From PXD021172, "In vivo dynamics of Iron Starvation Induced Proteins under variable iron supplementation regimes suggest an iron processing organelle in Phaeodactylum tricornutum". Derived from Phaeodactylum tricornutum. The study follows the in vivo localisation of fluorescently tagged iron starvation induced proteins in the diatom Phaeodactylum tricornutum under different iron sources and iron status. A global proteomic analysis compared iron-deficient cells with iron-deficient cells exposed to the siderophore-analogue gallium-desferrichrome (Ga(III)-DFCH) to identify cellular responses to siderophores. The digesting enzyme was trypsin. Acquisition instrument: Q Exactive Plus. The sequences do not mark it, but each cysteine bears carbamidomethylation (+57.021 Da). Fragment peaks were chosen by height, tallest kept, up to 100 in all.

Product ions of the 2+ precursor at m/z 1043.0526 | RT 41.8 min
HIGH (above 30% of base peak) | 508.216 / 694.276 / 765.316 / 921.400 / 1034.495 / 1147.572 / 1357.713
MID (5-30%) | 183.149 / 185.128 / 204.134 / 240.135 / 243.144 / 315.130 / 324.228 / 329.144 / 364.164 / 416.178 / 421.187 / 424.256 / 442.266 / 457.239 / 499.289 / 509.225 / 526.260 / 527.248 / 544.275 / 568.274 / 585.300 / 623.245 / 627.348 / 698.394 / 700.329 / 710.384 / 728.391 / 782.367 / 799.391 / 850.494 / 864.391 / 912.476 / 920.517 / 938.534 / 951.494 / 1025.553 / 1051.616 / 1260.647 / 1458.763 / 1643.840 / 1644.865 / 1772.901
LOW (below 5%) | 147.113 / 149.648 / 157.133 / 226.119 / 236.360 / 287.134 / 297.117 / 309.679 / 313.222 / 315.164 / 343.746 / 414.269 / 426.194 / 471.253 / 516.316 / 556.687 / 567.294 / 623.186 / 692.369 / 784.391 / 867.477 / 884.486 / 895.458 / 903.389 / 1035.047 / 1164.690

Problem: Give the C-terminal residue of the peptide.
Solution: Lysine, symbol K.

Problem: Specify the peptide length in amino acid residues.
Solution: It contains 21 residues.

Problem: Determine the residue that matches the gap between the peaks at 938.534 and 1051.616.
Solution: Spacing 113.082 -> leucine or isoleucine (L/I), residue mass 113.084.

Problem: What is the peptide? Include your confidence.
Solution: ALKEGQTPIIIGVAADSGCGK (near certain, 99%)

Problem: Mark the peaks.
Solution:
ion	m/z
y14	1357.713
y10	921.400
y11	1034.495
y5	508.216
y8	765.316
y12	1147.572
y7	694.276
b4	442.266
b7	728.391
y6	623.245
y15	1458.763
b6	627.348
b7-H2O	710.384
b10	1051.616
y2	204.134
y4	421.187
y9	864.391
y3	364.164
y17	1643.840
b9	938.534
b4-H2O	424.256
internal EGQT	416.178
y18	1772.901
b5	499.289
b2	185.128
internal EGQ	315.130
y13	1260.647
internal PII	324.228
b9-H2O	920.517
a2	157.133
b3	313.222
a4	414.269
b11	1164.690
y10-H2O	903.389
internal EGQ-H2O	297.117
internal GQT	287.134
internal KEG	315.164
y1	147.113